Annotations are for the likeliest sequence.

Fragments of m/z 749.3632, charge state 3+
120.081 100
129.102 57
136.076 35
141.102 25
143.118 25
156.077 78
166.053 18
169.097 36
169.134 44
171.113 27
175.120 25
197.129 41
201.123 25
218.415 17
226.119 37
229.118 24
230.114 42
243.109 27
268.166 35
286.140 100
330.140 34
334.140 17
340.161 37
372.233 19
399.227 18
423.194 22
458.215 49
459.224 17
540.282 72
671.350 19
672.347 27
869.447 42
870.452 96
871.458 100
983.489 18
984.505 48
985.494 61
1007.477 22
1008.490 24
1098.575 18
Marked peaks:
156.077	y1 +H
243.109	y2 +S
330.140	y3 +S
540.282	y5 +PI
1007.477	y10
334.140	b3 +ADF
268.166	int PVA
340.161	int PQN
459.224	int DFPV
120.081	imm(F)
1008.490	y10 iso1
Best hit: ADFPVAPTPQNTPANNAPISSH (85%)
Formula: C98H148N28O33 | Calculated mass: 2245.0764 Da | Error: -3.8 ppm | Explained intensity: 29% | Backbone bonds with an ion: 6 of 21

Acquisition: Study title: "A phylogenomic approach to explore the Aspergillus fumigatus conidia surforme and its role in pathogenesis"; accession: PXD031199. The protease here was trypsin. These spectra were measured on Q Exactive HF.